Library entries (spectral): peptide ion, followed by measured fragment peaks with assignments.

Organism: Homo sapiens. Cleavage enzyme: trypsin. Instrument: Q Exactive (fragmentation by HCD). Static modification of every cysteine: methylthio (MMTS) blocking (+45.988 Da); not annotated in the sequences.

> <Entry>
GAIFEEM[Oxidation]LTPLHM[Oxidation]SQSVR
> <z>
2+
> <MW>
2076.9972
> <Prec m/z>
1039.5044
      peak        m/z    rel_int Annotation
         1    175.119       10.4        y1+
         2    197.128        2.3
         3    213.086        2.3
         4    231.114        2.3
         5    242.150       19.9        b3+
         6    261.161        2.6
         7    274.187        3.7        y2+
         8    277.087        3.6
         9    277.118       12.9
        10    301.141        5.8
        11    325.185        3.3
        12    344.195        2.9    y3-NH3+
        13    361.219        5.7        y3+
        14    388.116        4.9
        15    489.275        3.3        y4+
        16    490.268        3.2        a5+
        17    518.260        3.3        b5+
        18    576.310       14.1        y5+
        19    659.342       18.1  y6-CH4SO+
        20    666.290        4.0
        21    723.349        5.8        y6+
        22    794.341        4.6        b7+
        23    796.408       23.1  y7-CH4SO+
        24    815.414        3.7
        25    843.418        4.3
        26    860.414       11.3        y7+
        27    861.407        4.3
        28    975.500        5.6
        29    976.011       11.4
        30    989.519        3.9
        31   1006.544      100.0  y9-CH4SO+
        32   1008.525       12.0
        33   1063.572        4.6
        34   1064.570        4.8
        35   1070.541       46.9        y9+
        36   1107.592       31.0 y10-CH4SO+
        37   1171.579       10.5       y10+
        38   1172.592       12.3 y10+ isotope
        39   1220.664       19.0
        40   1284.659        9.8       y11+
        41   1303.706       12.9
        42   1305.712        4.7
        43   1367.714        4.2 y12-CH4SO+
        44   1432.746       12.7
        45   1497.765        9.5
        46   1561.818        8.3
        47   1562.801        9.5
        48   1626.777        4.4
Certainty: almost certain

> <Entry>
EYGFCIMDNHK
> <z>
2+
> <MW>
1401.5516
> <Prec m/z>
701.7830
      peak        m/z    rel_int Annotation
         1    101.071        4.3
         2    102.055        5.4        a1+
         3    107.050        4.6
         4    110.071       22.8      imm H
         5    120.081      100.0      imm F
         6    129.052        4.0
         7    129.102        8.0    y1-H2O+
         8    130.086        5.5    y1-NH3+
         9    136.075       33.6      imm Y
        10    147.113        8.6        y1+
        11    156.077        5.4
        12    159.092       12.5
        13    175.119        2.3
        14    177.102       23.2  int GF-CO
        15    187.144        2.2
        16    202.085        7.3
        17    205.097        8.3     int GF
        18    213.159        8.4
        19    215.140        3.2
        20    220.097        5.9
        21    235.093        8.9  int CI-CO
        22    237.028        6.0
        23    243.134        2.0
        24    247.107       35.2
        25    252.109        8.4     int NH
        26    263.088        2.0     int CI
        27    265.117       59.4        a2+
        28    266.161        8.2    y2-H2O+
        29    269.077        2.0
        30    275.102       38.7    b2-H2O+
        31    284.171       18.0        y2+
        32    293.112        5.2        b2+
        33    303.049       14.6
        34    304.128        7.3
        35    332.123        7.0    b3-H2O+
        36    350.137        2.0        b3+
        37    354.093        9.6    int GFC
        38    363.060        8.0
        39    381.071        7.1
        40    381.189        7.7    y3-NH3+
        41    385.146        2.1
        42    398.214       11.2        y3+
        43    415.082        4.2
        44    451.197       11.9
        45    470.177        3.9
        46    479.193        9.8    b4-H2O+
        47    496.217        5.9    y4-NH3+
        48    498.178        5.5   int MDNH
        49    513.244        9.0        y4+
        50    516.186        2.1
        51    583.263        3.6
        52    627.256        7.4    y5-NH3+
        53    644.281       27.8        y5+
        54    649.138        1.9
        55    665.098       18.8
        56    757.364       12.0        y6+
        57    760.251        5.0
        58    778.266        2.1
        59    889.335        7.6    y7-NH3+
        60    906.359       19.3        y7+
        61    944.424        4.3
        62   1053.431        2.4        y8+
        63   1093.410        2.1
        64   1110.438        8.4
Certainty: almost certain

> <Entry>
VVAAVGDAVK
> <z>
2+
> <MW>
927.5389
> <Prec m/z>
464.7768
      peak        m/z    rel_int Annotation
         1     70.066       43.2
         2     72.082       88.3      imm V
         3     73.048        2.5
         4     84.081        5.4  imm K-NH3
         5     86.097       11.3
         6     91.058       21.4
         7     93.055        2.8
         8    102.055        1.2
         9    115.087        2.4
        10    116.071        1.1
        11    129.102        6.7    y1-H2O+
        12    130.086        3.8    y1-NH3+
        13    136.076        1.2
        14    143.081        3.7
        15    143.118        4.3
        16    147.113        7.4        y1+
        17    149.023        3.8
        18    159.112       11.1
        19    167.055       11.7
        20    168.056        3.2
        21    169.052        4.4
        22    171.114        5.3
        23    171.149       73.3        a2+
        24    187.108        2.2
        25    197.129        2.4
        26    199.144       25.3        b2+
        27    200.141        3.5
        28    201.123        1.2
        29    223.063       10.6
        30    225.043        4.5
        31    227.041        1.2
        32    233.128        1.2
        33    242.150        5.3    int VAA
        34    244.092        4.9    int GDA
        35    246.182        3.8        y2+
        36    270.181        6.4        b3+
        37    272.124        2.6    int VGD
        38    279.134      100.0
        39    313.223        2.1        a4+
        40    315.166        2.1
        41    317.218        6.0        y3+
        42    341.219        2.3        b4+
        43    343.015        3.1
        44    343.160        8.5   int AVGD
        45    355.069        1.1
        46    359.028       17.6
        47    361.026       64.6
        48    363.025        3.0
        49    386.165        2.6
        50    396.188        3.1
        51    414.189        3.7
        52    414.242        1.1
        53    429.088        2.3
        54    431.086       11.7
        55    457.241        2.5
        56    467.225        1.3
        57    468.241        1.2
        58    485.233        6.2
        59    489.266        7.1        y5+
        60    584.300        2.3
        61    588.333        6.3        y6+
        62    659.369        6.2        y7+
        63    730.409       17.7        y8+
        64    829.471        1.3        y9+
Certainty: almost certain

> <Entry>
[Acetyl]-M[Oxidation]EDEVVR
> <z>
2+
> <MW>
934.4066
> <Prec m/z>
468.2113
      peak        m/z    rel_int Annotation
         1     70.066       54.3
         2     72.081       42.0      imm V
         3     74.061       21.4
         4     75.045        7.6
         5     84.045       26.9  imm E-H2O
         6     84.081       41.8
         7     86.097      100.0
         8     98.060       85.5
         9    101.071       10.8
        10    102.055       23.0      imm E
        11    104.053        6.2      imm M
        12    110.071       33.9
        13    116.071        7.2
        14    120.081       20.2
        15    129.054        9.3
        16    129.066        9.0
        17    129.102       56.5
        18    130.086       17.7
        19    131.070       11.2
        20    131.118        8.0
        21    136.076       30.1
        22    141.102       10.8
        23    145.097       15.8
        24    147.113       23.1
        25    148.043        8.8
        26    149.023       28.2
        27    162.058       16.1        a1+
        28    167.081        7.2
        29    169.097       10.4
        30    169.134        9.1
        31    173.092        6.5
        32    175.119       37.0        y1+
        33    190.053       70.6        b1+
        34    196.060        6.3
        35    201.123        6.4
        36    204.134       13.8
        37    212.103       10.7
        38    218.150        9.8
        39    223.156       11.7
        40    227.103        6.4
        41    235.144        6.6
        42    237.134        6.8
        43    244.166        8.4
        44    251.150       12.7
        45    257.161        7.6    y2-NH3+
        46    274.187        6.2        y2+
        47    289.187        6.7
        48    297.064        7.8
        49    301.142       12.4
        50    319.160        6.7
        51    348.926        7.8
        52    362.026        7.1
        53    363.026        7.2
        54    373.256        9.1        y3+
        55    374.119        6.2    int EDE
        56    411.688        8.1
        57    426.243        6.7
        58    436.214       10.2 prec-CH4SO++
        59    502.298       17.9        y4+
        60    617.326       12.8        y5+
        61    661.363        9.5
        62    728.354        7.1    y6-H2O+
        63    746.365       25.9        y6+
        64    885.456        6.6
Certainty: almost certain

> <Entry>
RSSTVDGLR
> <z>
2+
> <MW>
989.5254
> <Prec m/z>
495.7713
      peak        m/z    rel_int Annotation
         1     70.066       54.6
         2     72.082       50.5      imm V
         3     74.061        7.7      imm T
         4     80.948       11.8
         5     84.045       10.2
         6     84.081       37.5
         7     86.097       49.8    imm L/I
         8    101.071       20.6
         9    102.055        9.1
        10    110.072       26.6
        11    112.087       12.7  imm R-NH3
        12    115.087       35.1
        13    116.071        8.8
        14    120.081        8.0
        15    127.087       13.6
        16    129.066        8.1
        17    129.102       53.0
        18    130.086       14.2
        19    136.076        7.4
        20    143.081       12.4
        21    147.113       20.4
        22    149.024       15.8
        23    155.081        5.8
        24    157.097        7.1
        25    157.108        5.7    y1-H2O+
        26    158.092       13.5    y1-NH3+
        27    158.964        6.2
        28    173.128        6.7
        29    175.119       42.0        y1+
        30    183.113        3.7
        31    199.120        4.0
        32    201.123        8.4
        33    230.113       16.9
        34    234.145       13.5
        35    266.927       13.5
        36    284.938       16.5
        37    298.923        3.3
        38    331.197       14.5
        39    345.224       57.8        y3+
        40    360.914       35.1
        41    366.933        4.0
        42    378.924      100.0
        43    382.917        3.6
        44    384.892        6.0
        45    384.944        8.0
        46    396.936       21.7
        47    402.892       14.4
        48    454.901       10.9
        49    472.911       30.9
        50    486.766        7.1 prec-H2O++
        51    487.260       29.4 prec-NH3++
        52    490.919        7.0
        53    586.284        3.3
        54    629.290        8.4    b6-NH3+
        55    634.342        3.6
        56    646.313       29.9        b6+
        57    660.321        8.3
        58    664.326        8.5
        59    703.339        9.8        b7+
        60    747.382        6.6
        61    763.373        6.2
        62    788.408        4.5
        63    816.422        5.8        b8+
        64    834.422        7.9        y8+
Certainty: highly likely